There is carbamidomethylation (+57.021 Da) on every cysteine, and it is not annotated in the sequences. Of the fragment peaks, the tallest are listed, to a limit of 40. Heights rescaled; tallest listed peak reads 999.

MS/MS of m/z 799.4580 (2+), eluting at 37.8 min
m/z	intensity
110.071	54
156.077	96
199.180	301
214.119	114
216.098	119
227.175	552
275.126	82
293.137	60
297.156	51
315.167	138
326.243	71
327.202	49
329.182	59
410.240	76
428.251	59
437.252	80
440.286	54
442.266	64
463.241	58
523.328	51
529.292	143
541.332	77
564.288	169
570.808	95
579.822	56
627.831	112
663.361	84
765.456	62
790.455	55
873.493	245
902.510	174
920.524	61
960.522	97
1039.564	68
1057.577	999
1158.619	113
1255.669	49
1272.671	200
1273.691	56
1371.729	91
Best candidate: ILVNTPSPLVTGLHH [confident]
Mods: none
Chemical formula: C73H120N20O20
Calculated mass: 1596.8988 Da
Mass error: +1.7 ppm
Intensity explained: 90%
Backbone bonds with an ion: 11 of 14
Observed mass: 1596.901 Da
Stretches of unproven order: P8-L9, G12-L13
Labelled peaks:
  110.071 imm H
  156.077 y(1)
  199.180 a(2)
  214.119 internal VN
  216.098 internal NT
  227.175 b(2)
  275.126 y(2)-H2O
  293.137 y(2)
  297.156 internal VNT-H2O
  315.167 internal VNT
  326.243 b(3)
  327.202 internal LVN
  428.251 y(8)-H2O++
  437.252 y(8)++
  440.286 b(4)
  463.241 y(4)
  523.328 b(5)-H2O
  529.292 y(10)++
  541.332 b(5)
  564.288 y(5)
  570.808 y(11)-H2O++
  579.822 y(11)++
  627.831 y(12)-H2O++
  663.361 y(6)
  790.455 p-H2O++
  873.493 y(8)
  960.522 y(9)
  1039.564 y(10)-H2O
  1057.577 y(10)
  1158.619 y(11)
  1272.671 y(12)
  1273.691 y(12) isotope
  1371.729 y(13)

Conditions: Conditions of this sample: run type: standard; material: synthetic tryptic peptide pool. MS/MS on Orbitrap Fusion ETD, fragmentation by HCD. The sample consists of synthetic peptides.